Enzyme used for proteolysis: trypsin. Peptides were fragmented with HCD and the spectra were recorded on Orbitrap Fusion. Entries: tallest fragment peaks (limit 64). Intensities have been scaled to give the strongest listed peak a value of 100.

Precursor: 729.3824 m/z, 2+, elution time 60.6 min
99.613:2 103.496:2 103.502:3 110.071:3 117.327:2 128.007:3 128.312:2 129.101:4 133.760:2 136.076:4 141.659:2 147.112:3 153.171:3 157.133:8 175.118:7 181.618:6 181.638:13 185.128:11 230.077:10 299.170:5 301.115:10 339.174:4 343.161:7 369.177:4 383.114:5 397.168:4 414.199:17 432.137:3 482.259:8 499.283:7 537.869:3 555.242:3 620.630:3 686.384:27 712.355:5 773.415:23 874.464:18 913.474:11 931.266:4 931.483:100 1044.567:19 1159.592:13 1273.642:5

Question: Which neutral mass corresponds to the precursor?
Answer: From (m/z − 1.00728) × 2 we get 1456.750 Da.

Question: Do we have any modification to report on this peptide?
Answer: No modifications to list.

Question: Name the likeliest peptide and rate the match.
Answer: LANDLGTSPTELAR
ID confidence: very high

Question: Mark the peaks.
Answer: 175.118 = y1; 686.384 = y6; 773.415 = y7; 874.464 = y8; 931.483 = y9; 1044.567 = y10; 1159.592 = y11; 1273.642 = y12; 185.128 = b2; 299.170 = b3; 414.199 = b4; 913.474 = y9-H2O; 397.168 = b4-NH3; 157.133 = a2; 230.077 = ND internal; 301.115 = AND internal; 343.161 = NDL internal